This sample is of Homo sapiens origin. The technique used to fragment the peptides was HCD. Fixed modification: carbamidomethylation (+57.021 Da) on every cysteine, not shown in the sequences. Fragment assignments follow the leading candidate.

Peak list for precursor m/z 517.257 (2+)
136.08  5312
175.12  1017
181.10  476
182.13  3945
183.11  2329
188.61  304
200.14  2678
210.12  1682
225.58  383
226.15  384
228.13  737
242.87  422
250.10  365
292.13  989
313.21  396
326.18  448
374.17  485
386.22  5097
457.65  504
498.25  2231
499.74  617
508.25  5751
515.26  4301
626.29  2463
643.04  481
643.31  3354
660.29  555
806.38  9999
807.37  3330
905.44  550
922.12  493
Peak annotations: y1 (175.12); y3 (386.22); y4 (515.26); y5 (643.31); y6 (806.38); y7 (905.44); b2 (228.13); y5-NH3 (626.29); b2-H2O (210.12); b3-NH3 (374.17); a2 (200.14); precursor-H2O^2 (508.25); int(YQ) (292.13); imm. Y (136.08)
Shortlist:
- QVYQEPNR 0.99
Modifications: none; Explained intensity: 72%; Protein: Phosphoribosyl pyrophosphate synthase-associated protein 2 (PRPSAP2, O60256); Precursor neutral mass: 1032.499 Da